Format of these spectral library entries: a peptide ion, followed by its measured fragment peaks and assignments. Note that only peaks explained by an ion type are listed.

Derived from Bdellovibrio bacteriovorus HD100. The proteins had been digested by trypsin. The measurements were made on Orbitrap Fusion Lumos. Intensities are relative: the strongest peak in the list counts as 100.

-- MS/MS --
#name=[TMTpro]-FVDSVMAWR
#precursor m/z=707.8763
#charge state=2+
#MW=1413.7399
Peak m/z	INTENSITY	ion
749.373	100	y6
852.473	26	b5
666.375	25	b3
983.515	20	b6
175.118	20	y1
753.408	20	b4
1054.551	18	b7
963.465	17	y8
452.281	15	b1
344.170	15	y2-NH3
864.398	12	y7
305.213	7	tag ion
551.349	7	b2
424.286	7	a1
415.206	7	y3-NH3
834.464	6	b5-H2O
563.273	6	y4
361.197	6	y2
735.396	5	b4-H2O
662.341	5	y5
824.483	4	a5
432.233	4	y3
258.123	3	int AW
Confidence in the match: 0.99

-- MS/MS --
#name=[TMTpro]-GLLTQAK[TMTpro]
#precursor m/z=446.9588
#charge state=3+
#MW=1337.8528
Peak m/z	INTENSITY	ion
475.319	100	b2
451.319	58	y1
522.356	56	y2
588.403	54	b3
362.235	23	b1
633.388	17	y3-NH3
671.440	16	b4-H2O
689.451	11	b4
650.417	10	y3
305.213	9	tag ion
560.406	8	a3
751.463	3	y4
Confidence in the match: 0.99

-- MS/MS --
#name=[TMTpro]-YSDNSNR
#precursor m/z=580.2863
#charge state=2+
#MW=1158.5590
Peak m/z	INTENSITY	ion
490.236	100	y4
670.336	36	b3
473.209	16	y4-NH3
784.381	14	b4
468.277	13	b1
571.775	12	precursor-NH3++
692.297	9	y6
272.135	8	y2-NH3
871.411	8	b5
555.311	8	b2
571.283	7	precursor-H2O++
675.269	4	y6-NH3
440.282	4	a1
605.264	4	y5
376.193	4	y3
472.226	4	y4-H2O
588.237	4	y5-NH3
305.214	4	tag ion
Confidence in the match: 0.99